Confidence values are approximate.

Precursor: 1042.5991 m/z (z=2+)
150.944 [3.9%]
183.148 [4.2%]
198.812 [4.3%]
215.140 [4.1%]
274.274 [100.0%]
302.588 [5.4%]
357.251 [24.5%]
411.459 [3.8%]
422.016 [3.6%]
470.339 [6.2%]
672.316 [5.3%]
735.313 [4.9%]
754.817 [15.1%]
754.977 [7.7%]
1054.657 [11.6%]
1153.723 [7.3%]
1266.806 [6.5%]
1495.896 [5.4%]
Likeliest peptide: ITSESATQLVGDVISLLPLK, highly likely, 90%
PTMs: none
Mass error: +2.9 ppm
Intensity explained: 32%
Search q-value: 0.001
Specificity: one end was not made by the enzyme
Fragment annotation: b2 = 215.140, y3 = 357.251, y4 = 470.339, b7-H2O = 672.316, y10 = 1054.657, y11 = 1153.723, y12 = 1266.806, y14 = 1495.896

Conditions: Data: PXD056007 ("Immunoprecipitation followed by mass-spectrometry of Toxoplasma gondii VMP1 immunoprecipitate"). Material from Toxoplasma gondii RH was analysed. Digestion: trypsin. Instrument = Q Exactive HF; fragmentation = HCD.